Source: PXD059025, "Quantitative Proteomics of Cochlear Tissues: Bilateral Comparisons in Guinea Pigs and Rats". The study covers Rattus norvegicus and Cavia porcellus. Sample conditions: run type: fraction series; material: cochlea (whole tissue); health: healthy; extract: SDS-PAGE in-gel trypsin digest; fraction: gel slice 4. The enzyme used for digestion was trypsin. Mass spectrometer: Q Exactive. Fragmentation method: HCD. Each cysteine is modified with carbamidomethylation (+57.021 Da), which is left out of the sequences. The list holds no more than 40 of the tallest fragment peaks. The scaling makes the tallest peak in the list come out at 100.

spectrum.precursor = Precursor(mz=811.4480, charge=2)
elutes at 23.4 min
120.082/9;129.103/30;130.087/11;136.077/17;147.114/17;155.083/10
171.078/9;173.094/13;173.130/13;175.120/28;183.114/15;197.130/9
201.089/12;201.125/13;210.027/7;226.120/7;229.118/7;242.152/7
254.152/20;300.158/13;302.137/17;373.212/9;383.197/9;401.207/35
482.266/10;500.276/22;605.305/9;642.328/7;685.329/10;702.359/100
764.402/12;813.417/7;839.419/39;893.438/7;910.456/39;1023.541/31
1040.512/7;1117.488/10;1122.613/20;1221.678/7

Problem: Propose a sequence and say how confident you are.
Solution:
#1 VTAEVVLAHPGGGSTAR 99%

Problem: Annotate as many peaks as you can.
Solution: y1 at 175.120; y7 at 605.305; y8 at 702.359; y9 at 839.419; y10 at 910.456; y11 at 1023.541; y12 at 1122.613; y13 at 1221.678; b2 at 201.125; b4 at 401.207; b5 at 500.276; y8-17 at 685.329; y10-17 at 893.438; b2-18 at 183.114; b3-18 at 254.152; b4-18 at 383.197; b5-18 at 482.266; a2 at 173.130; a4 at 373.212; internal-PG at 155.083; internal-TA at 173.094; internal-AE at 201.089; internal-EV at 229.118; internal-AEV at 300.158; internal-TAE at 302.137